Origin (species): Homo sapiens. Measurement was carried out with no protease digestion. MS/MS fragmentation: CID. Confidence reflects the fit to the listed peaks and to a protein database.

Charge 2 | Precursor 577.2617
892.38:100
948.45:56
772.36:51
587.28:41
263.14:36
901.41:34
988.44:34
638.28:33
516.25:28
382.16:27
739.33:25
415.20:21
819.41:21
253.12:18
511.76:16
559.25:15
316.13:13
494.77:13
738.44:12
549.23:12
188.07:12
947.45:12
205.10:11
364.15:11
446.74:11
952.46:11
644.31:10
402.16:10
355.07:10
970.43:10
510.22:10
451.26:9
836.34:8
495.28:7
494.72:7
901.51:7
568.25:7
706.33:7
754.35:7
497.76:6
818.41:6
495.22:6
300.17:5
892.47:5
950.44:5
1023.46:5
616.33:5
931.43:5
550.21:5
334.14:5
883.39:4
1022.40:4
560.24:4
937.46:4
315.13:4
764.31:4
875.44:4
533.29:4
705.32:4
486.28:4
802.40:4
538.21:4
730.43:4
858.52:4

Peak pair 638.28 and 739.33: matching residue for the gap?
The residue mass of threonine (T) is 101.05, which matches the gap of 101.05.

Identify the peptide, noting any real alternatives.
IWDTAGQESF (prob. 99%)

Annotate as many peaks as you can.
[(253.12, "y(2)"), (382.16, "y(3)"), (510.22, "y(4)"), (638.28, "y(6)"), (739.33, "y(7)"), (300.17, "b(2)"), (415.20, "b(3)"), (516.25, "b(4)"), (587.28, "b(5)"), (644.31, "b(6)"), (772.36, "b(7)"), (901.41, "b(8)"), (988.44, "b(9)"), (364.15, "y(3)-H2O"), (549.23, "y(5)-H2O"), (550.21, "y(5)-NH3"), (836.34, "y(8)-H2O"), (754.35, "b(7)-H2O"), (883.39, "b(8)-H2O"), (970.43, "b(9)-H2O"), (568.25, "parent-H2O++"), (315.13, "internal GQE"), (402.16, "internal GQES")]

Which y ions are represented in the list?
y2, y3, y4, y6 and y7.

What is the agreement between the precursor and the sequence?
theoretical_mz=577.2617; error=+0.1 ppm.